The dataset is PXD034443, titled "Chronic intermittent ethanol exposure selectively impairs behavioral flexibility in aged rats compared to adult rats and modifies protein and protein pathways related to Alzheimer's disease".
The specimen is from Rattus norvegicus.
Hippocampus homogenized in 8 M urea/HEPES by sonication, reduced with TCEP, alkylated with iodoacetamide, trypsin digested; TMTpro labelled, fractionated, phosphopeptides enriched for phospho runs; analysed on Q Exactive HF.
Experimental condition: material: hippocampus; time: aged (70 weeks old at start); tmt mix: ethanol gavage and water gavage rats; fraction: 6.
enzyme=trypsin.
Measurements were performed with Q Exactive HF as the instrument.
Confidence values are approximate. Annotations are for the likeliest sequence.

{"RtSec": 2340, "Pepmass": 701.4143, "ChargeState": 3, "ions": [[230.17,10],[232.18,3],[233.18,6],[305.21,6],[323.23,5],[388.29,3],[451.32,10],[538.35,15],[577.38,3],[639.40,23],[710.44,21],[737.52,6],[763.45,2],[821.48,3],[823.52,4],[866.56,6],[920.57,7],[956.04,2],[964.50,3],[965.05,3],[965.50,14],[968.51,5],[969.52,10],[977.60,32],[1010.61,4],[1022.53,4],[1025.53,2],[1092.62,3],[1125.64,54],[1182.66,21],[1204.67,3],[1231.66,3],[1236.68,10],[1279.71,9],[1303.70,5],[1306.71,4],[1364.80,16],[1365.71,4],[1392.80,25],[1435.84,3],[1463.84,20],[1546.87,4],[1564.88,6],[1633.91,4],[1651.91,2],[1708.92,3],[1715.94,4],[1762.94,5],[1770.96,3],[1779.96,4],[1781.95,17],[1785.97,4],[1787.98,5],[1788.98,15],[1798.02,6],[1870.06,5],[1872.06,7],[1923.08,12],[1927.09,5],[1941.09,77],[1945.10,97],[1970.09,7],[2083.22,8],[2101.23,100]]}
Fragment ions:
ion	m/z
y1	451.32
y2	538.35
y3	639.40
y4	710.44
y5	823.52
y6	920.57
y7	977.60
y8	1092.62
y10	1236.68
y11	1365.71
b1	737.52
b2	866.56
b4	1010.61
b5	1125.64
b6	1182.66
b7	1279.71
b8	1392.80
b9	1463.84
b10	1564.88
b11	1651.91
b10-H2O	1546.87
b11-H2O	1633.91
a8	1364.80
a9	1435.84
tag ion	305.21
Peptide matches:
* (tmtpro)-K(tmtpro)EGSDGPLATSK(tmtpro), probability 99%
Theoretical neutral mass: 2101.2201 Da | Mass error: +0.5 ppm | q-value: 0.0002 | From protein: Signal recognition particle receptor subunit alpha (Srpra, Q3KRC3) | Protein's organism: Rattus norvegicus | Neutral mass: 2101.221 Da